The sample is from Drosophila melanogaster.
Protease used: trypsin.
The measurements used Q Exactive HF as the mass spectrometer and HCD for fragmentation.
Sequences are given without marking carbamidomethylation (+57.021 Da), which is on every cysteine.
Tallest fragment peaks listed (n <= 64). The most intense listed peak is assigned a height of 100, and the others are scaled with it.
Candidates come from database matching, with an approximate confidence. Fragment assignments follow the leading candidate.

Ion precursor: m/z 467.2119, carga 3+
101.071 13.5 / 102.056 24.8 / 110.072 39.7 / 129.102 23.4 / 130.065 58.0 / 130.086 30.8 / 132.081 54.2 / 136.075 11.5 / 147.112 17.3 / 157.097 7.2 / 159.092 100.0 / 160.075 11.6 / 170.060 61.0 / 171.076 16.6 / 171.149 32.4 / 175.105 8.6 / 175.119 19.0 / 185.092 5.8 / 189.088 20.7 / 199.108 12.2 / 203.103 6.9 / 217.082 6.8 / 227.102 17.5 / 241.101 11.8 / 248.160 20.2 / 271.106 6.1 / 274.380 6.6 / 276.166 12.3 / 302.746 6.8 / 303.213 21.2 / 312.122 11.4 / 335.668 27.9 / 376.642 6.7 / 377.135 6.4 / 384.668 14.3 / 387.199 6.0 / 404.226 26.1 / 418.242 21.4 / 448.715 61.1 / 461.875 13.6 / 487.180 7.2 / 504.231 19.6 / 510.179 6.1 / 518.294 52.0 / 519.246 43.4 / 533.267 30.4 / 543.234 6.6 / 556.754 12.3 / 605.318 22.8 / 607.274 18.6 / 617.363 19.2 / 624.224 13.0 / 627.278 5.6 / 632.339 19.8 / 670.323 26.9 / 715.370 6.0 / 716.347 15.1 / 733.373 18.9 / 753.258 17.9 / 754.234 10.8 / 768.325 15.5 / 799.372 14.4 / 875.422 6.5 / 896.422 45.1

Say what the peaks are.
imm. E 102.056
imm. H 110.072
y_1-H2O 129.102
y_1-NH3 130.086
y_1 147.112
imm. W 159.092
y_2 303.213
y_5^2 335.668
y_3 418.242
y_7^2 448.715
y_8-H2O^2 504.231
y_4 533.267
y_9^2 556.754
y_10^2 607.274
y_5 670.323
y_6 799.372
y_7 896.422

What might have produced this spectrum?
* WTSEPEHDDRK, 0.99

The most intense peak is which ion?
The ion imm. W accounts for m/z 159.092: the immonium ion of tryptophan.